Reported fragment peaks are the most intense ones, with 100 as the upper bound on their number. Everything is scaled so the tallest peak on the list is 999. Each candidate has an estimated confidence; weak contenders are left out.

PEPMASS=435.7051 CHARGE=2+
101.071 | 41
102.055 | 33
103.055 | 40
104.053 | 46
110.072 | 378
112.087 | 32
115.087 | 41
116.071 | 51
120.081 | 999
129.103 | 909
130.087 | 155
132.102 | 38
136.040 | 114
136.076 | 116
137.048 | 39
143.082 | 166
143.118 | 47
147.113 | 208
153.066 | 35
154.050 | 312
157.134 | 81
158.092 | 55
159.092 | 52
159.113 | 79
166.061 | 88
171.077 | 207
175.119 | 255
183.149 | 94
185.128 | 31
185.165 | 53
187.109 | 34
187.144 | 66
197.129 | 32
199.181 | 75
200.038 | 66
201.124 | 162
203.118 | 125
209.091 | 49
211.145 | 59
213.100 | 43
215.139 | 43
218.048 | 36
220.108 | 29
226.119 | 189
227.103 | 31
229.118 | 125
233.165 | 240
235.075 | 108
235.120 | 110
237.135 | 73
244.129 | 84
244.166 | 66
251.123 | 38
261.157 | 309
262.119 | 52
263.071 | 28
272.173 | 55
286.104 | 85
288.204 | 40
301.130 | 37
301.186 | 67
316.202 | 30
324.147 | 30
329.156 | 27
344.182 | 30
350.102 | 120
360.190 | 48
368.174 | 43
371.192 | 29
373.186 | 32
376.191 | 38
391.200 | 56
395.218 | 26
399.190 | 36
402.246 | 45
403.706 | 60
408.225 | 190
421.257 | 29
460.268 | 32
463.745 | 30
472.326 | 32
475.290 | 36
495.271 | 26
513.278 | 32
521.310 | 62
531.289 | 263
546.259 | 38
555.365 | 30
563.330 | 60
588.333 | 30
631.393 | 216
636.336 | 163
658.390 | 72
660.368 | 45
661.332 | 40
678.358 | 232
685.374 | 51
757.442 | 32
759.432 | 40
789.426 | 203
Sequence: SM[Oxidation]DIFNK, almost certain, 99%
Chemical formula: C37H59N9O13S
Monoisotopic mass: 869.3953 Da
Precursor error: +0.4 ppm
Backbone bonds with an ion: 5 of 6
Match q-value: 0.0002
Protein match: FACT complex subunit spt16 (dre4, Q8IRG6)
Location: 191-197
Protein's organism: Drosophila melanogaster
Measured neutral mass: 869.396 Da
Cleavage: one end was not made by the enzyme
Residues whose order the peaks leave open: S1-M2
Identified fragments: 104.053 [imm. M] | 120.081 [imm. F] | 129.103 [y1-H2O] | 130.087 [y1-NH3] | 147.113 [y1] | 171.077 [b2-CH4SO] | 235.075 [b2] | 244.129 [y2-NH3] | 261.157 [y2] | 286.104 [b3-CH4SO] | 350.102 [b3] | 391.200 [y3-NH3] | 399.190 [b4-CH4SO] | 403.706 [p-CH4SO^2+] | 408.225 [y3] | 521.310 [y4] | 546.259 [b5-CH4SO] | 636.336 [y5]

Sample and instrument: The sample was taken from Drosophila melanogaster. The digestion used trypsin. The spectra come from Q Exactive, and fragmentation was by HCD.